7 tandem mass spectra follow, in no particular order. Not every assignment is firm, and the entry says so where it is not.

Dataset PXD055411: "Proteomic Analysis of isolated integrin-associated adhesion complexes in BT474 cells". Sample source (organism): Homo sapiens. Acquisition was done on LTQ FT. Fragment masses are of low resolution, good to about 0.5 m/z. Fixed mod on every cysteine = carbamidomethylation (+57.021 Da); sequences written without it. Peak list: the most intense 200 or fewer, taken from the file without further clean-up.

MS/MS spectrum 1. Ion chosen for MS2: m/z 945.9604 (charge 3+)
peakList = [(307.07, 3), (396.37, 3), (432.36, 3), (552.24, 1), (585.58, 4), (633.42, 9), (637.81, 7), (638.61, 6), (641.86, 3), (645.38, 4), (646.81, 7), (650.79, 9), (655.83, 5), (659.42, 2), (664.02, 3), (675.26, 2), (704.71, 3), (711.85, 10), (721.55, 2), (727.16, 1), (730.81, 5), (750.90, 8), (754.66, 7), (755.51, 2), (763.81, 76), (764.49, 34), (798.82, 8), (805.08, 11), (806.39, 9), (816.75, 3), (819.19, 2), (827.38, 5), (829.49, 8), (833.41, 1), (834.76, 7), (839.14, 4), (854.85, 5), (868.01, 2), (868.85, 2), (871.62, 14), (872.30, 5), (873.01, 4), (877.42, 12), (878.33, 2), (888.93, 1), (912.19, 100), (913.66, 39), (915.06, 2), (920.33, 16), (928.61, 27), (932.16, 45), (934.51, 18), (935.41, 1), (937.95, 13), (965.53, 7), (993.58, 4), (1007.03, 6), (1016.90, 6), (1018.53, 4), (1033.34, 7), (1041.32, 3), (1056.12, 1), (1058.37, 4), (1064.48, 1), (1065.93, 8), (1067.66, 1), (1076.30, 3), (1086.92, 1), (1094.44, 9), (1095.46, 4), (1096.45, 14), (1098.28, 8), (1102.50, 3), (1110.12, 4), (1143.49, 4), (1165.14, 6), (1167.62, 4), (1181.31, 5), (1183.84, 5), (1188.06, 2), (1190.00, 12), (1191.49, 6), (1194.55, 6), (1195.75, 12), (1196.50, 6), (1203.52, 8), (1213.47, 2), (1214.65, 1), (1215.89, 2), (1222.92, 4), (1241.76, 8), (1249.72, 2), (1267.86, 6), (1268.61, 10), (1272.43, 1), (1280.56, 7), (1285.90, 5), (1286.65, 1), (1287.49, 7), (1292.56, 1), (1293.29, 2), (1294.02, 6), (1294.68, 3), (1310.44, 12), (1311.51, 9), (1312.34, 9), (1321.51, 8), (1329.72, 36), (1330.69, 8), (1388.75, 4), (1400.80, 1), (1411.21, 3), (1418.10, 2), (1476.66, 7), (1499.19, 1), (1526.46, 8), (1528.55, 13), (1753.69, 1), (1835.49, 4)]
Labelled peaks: 432.36 b4-H3PO4, 645.38 b5, 763.81 y15++, 805.08 b14++ or b6, 871.62 y17++, 913.66 precursor-H3PO4+++, 1076.30 b8-H2O, 1094.44 b8, 1095.46 b8 iso1, 1096.45 y20++ or b19-H2O++, 1143.49 b21-H3PO4++, 1181.31 b9, 1280.56 b24-H3PO4++, 1285.90 y23++, 1310.44 b10, 1311.51 b10 iso1, 1329.72 b24++, 1526.46 y15
Possible sequences:
* HQS(ph)PDCCESEPSGGSGCCHSSGGCC	confident, 98%

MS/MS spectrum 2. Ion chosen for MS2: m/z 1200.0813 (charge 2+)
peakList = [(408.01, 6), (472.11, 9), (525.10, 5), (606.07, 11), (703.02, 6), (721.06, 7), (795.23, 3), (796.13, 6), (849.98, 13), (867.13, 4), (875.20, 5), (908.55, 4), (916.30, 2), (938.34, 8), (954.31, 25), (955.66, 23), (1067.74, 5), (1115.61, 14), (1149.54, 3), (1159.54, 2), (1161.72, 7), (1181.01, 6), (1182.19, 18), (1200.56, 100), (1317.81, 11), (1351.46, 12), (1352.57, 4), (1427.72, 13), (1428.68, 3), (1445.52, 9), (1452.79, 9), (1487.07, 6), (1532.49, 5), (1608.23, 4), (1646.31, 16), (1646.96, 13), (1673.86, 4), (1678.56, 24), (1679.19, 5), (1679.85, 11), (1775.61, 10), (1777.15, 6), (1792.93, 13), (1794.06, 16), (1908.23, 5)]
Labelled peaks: 408.01 y3, 606.07 b6, 703.02 b7-H2O, 721.06 b7, 867.13 y7, 954.31 y8, 1351.46 y12, 1352.57 y12 iso1, 1445.52 b14, 1452.79 y13, 1532.49 b15, 1678.56 y15, 1775.61 b17-NH3 or y16-H2O, 1792.93 b17
Possible sequences:
* AVTGYNDPETGNIISLFQAMNK(ox)	confident, 99%

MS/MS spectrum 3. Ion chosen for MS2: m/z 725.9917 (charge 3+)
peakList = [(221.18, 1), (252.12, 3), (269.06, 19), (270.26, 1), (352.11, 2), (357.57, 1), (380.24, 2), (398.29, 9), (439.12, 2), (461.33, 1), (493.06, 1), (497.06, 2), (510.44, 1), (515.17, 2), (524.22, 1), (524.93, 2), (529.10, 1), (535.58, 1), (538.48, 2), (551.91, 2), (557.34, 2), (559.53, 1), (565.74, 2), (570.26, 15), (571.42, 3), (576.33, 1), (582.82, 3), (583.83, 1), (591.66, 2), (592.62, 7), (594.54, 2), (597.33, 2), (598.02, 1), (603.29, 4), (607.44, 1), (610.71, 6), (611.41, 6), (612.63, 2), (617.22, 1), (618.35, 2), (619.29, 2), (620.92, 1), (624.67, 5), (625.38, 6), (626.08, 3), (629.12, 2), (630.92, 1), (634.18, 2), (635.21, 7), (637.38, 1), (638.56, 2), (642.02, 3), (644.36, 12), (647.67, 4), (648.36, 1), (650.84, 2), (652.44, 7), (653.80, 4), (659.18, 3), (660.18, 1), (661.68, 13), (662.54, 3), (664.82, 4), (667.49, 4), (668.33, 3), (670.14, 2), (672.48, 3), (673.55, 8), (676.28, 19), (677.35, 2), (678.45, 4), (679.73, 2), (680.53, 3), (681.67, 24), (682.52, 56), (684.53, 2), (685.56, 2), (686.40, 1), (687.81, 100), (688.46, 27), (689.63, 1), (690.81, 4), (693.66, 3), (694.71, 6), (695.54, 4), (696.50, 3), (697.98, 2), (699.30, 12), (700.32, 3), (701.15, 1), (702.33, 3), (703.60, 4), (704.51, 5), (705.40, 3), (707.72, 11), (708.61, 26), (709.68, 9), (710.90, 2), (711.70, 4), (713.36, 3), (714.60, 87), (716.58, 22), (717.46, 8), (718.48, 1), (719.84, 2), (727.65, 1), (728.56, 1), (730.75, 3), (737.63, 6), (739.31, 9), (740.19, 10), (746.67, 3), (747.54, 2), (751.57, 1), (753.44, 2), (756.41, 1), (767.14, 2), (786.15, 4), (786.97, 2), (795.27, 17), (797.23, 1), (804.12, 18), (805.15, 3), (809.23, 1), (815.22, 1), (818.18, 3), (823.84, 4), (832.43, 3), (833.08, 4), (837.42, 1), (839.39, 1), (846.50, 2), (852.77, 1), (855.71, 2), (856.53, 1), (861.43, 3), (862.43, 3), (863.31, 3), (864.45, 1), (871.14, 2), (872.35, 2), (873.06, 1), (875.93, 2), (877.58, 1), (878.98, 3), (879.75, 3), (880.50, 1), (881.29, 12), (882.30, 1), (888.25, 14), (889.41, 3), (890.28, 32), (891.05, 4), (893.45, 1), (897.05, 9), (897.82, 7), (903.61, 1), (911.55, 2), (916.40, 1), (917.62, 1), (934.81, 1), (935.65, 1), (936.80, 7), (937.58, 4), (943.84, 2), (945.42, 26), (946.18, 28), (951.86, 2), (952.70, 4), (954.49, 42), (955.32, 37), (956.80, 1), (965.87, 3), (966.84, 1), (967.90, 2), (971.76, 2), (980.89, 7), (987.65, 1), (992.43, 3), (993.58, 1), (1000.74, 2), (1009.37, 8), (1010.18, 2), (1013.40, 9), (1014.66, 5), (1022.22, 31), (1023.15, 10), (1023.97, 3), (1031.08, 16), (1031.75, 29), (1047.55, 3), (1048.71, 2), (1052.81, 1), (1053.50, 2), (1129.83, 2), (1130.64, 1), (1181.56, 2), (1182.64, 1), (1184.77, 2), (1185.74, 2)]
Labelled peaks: 269.06 b2, 398.29 b3, 570.26 b5, 571.42 b5 iso1, 661.68 b12++, 682.52 y20+++, 687.81 b20+++, 699.30 b6, 700.32 b6 iso1, 716.58 b13-H2O++, 739.31 y15++ or b7-NH3, 804.12 y16++, 890.28 y18++, 954.49 y19++, 1031.08 b20++, 1047.55 b10, 1048.71 b10 iso1
Possible sequences:
* MHEGDEGPGHHHKPGLGEGTP	probable, 90%

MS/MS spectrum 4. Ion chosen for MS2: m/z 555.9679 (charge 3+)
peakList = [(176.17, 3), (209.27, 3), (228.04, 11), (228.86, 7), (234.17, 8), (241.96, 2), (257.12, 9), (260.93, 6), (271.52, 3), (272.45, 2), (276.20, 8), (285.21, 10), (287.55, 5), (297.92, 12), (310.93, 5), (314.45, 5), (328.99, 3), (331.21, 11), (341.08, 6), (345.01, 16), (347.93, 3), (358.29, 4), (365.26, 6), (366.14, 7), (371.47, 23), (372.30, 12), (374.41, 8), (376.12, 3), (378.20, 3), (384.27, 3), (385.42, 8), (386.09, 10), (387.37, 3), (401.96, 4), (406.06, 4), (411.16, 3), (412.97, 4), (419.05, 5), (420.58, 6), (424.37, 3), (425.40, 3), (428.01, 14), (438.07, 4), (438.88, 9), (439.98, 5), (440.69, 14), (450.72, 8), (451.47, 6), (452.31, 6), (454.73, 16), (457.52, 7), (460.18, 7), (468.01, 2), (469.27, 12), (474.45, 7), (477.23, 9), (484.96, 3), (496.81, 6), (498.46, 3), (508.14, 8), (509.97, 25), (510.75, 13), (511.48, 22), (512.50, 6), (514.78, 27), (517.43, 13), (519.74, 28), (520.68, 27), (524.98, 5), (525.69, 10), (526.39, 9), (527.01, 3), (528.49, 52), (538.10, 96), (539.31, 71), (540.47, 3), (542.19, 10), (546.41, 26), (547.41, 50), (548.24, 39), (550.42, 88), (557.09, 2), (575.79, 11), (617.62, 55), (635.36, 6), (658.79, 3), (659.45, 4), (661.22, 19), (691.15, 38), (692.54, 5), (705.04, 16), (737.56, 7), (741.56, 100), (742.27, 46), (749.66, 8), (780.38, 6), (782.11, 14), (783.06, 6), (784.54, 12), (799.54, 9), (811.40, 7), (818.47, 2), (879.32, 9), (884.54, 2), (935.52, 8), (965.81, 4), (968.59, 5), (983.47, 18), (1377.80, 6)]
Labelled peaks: 228.04 b4++, 257.12 b5++, 511.48 y8++, 550.42 y4-H2O, 617.62 b11++, 691.15 b12++, 742.27 b7, 983.47 b9
Possible sequences:
* PSRNGMVLKP(ox)HFHK as its M+2 isotope	probable, 85%

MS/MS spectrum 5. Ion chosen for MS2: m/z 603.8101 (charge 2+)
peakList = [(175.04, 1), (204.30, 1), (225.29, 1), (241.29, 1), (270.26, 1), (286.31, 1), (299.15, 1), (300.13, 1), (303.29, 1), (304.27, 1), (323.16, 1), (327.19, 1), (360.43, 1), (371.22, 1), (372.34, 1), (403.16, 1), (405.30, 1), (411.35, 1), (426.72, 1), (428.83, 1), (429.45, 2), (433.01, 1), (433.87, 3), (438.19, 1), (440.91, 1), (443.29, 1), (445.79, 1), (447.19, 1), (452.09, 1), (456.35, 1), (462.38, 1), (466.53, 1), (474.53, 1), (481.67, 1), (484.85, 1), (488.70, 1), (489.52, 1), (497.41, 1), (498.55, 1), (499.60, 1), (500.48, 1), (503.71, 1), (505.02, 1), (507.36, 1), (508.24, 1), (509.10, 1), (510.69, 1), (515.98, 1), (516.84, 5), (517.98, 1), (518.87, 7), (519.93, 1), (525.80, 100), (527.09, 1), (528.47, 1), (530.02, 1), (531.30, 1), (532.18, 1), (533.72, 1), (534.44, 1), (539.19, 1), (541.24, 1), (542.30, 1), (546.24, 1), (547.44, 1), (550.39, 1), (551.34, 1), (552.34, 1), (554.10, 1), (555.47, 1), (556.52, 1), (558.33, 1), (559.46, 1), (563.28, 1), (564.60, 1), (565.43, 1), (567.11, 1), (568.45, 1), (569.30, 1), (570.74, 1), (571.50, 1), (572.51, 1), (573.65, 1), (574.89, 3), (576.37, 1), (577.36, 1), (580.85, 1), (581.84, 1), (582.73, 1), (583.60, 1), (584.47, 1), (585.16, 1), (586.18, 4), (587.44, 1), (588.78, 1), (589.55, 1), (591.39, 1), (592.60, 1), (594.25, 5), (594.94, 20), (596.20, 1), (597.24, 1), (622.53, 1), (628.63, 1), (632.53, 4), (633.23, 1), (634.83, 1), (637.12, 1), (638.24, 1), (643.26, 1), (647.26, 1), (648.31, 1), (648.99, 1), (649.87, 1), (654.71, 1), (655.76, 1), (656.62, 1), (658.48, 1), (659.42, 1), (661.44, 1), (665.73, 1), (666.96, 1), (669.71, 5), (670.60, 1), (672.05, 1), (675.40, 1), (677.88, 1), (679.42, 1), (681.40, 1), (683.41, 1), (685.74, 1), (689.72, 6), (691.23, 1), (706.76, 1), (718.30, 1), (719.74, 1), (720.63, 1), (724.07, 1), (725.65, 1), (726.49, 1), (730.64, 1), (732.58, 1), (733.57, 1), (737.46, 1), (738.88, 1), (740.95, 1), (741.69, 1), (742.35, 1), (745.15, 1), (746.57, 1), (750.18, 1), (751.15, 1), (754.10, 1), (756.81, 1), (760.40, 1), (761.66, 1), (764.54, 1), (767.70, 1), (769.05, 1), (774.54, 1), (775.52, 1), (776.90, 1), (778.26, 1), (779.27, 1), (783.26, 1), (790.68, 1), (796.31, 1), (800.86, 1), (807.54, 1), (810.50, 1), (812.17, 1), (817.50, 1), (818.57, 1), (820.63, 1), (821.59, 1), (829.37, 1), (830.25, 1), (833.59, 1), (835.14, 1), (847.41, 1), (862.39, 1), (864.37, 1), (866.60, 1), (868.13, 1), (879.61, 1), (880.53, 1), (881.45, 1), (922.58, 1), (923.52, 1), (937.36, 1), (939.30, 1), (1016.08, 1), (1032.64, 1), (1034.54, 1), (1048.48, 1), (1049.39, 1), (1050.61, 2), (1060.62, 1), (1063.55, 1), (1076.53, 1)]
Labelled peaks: none made
Possible sequences: no reliable match

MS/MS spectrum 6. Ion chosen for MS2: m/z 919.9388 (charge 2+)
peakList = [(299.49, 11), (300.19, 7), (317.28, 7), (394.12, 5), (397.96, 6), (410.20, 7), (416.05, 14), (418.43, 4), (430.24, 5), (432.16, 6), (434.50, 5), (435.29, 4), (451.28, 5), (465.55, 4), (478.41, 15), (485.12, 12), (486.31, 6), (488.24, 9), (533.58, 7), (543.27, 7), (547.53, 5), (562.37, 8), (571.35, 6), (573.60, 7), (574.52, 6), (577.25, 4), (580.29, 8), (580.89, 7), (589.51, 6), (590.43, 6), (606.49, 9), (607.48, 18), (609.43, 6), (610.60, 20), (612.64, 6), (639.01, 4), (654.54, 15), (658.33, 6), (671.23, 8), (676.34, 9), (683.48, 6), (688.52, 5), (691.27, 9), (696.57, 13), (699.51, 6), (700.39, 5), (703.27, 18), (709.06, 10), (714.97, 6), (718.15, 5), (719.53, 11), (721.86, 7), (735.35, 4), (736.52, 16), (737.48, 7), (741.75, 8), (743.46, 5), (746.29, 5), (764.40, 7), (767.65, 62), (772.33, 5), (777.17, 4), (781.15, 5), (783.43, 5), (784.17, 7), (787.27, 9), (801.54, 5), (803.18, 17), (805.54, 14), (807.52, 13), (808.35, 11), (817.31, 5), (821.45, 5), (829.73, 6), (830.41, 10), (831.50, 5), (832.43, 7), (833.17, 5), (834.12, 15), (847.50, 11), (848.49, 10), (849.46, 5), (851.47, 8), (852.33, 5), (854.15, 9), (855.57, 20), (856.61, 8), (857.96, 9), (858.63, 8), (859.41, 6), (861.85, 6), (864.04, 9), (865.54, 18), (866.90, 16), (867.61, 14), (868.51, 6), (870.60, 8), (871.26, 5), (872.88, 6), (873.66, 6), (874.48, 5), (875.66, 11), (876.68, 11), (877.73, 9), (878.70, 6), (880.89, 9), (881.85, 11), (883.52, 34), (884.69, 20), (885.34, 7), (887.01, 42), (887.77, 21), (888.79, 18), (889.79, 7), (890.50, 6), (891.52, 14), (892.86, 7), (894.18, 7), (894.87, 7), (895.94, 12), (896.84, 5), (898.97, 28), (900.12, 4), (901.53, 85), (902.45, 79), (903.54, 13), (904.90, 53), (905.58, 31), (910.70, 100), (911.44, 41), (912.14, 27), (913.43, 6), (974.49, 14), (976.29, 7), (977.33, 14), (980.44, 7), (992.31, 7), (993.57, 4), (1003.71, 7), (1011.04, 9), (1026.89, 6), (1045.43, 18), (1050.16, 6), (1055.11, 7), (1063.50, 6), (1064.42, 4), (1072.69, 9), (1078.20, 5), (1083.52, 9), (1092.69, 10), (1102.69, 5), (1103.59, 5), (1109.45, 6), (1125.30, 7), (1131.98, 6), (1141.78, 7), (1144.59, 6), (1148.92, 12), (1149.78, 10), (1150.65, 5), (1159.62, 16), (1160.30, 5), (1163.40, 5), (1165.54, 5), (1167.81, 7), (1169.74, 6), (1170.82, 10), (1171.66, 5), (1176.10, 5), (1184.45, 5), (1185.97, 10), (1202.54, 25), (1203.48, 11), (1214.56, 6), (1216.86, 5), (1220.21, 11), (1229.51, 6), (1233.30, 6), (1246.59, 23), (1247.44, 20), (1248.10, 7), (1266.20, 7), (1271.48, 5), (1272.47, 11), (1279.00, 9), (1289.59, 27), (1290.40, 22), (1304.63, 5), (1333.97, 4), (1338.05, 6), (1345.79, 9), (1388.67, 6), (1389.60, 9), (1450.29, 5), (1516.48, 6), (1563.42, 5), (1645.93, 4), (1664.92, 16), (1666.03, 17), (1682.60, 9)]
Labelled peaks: none made
Possible sequences: none found

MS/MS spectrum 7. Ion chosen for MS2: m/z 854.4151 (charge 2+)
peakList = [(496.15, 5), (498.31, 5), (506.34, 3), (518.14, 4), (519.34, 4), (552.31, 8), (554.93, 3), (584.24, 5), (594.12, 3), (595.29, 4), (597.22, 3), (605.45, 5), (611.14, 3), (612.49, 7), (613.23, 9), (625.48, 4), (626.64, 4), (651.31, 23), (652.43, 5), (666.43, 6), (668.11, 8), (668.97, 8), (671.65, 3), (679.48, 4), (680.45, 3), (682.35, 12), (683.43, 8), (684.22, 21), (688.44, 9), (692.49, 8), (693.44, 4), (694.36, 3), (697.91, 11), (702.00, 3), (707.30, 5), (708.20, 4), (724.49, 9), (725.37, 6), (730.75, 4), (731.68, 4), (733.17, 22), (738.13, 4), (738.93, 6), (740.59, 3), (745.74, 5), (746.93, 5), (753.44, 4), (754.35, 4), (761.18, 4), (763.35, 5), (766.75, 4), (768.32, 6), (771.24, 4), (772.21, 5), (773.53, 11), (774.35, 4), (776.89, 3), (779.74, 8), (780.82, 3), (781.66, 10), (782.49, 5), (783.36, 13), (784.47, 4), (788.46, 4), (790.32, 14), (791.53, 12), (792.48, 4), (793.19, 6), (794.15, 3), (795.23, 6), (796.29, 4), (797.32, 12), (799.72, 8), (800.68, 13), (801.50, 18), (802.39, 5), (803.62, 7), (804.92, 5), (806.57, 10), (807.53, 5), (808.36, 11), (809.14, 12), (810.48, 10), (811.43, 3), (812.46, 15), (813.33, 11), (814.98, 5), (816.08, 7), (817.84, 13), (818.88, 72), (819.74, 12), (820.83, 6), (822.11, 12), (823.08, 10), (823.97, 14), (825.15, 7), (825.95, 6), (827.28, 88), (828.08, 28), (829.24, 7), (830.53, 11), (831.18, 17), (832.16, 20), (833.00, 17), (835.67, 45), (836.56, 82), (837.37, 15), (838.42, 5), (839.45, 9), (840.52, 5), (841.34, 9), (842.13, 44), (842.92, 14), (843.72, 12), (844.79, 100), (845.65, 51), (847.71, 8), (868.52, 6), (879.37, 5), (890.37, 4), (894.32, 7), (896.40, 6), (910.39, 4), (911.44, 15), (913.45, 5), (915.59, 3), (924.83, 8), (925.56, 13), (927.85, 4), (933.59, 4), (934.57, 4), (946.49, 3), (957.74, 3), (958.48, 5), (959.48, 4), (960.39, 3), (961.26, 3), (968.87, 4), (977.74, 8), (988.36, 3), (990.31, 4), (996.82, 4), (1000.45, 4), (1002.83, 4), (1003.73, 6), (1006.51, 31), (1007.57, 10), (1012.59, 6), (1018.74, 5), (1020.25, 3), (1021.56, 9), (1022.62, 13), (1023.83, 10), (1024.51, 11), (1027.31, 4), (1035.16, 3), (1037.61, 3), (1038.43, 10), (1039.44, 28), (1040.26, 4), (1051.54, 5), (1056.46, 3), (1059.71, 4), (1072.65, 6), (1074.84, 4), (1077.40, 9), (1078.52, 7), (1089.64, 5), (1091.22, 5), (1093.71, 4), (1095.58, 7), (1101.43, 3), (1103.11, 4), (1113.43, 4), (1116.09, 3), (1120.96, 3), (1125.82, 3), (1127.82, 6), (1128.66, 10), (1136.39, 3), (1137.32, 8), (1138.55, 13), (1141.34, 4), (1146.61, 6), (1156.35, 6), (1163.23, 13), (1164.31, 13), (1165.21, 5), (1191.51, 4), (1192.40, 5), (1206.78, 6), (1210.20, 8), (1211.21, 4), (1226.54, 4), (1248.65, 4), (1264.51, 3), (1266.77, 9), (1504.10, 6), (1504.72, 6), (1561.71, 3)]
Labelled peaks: 498.31 y4, 552.31 b5-H2O, 595.29 y5-H2O, 613.23 y5, 651.31 b6-H2O, 684.22 y6, 697.91 y12++, 783.36 y7, 784.47 y7 iso1, 797.32 b7, 911.44 y8, 925.56 b8, 1006.51 b9-H2O, 1024.51 b9, 1039.44 y9, 1040.26 y9 iso1, 1095.58 b10, 1138.55 y10, 1561.71 y14-NH3
Possible sequences:
* ELAQQVQQVADDYGK(ox)	confident, 99%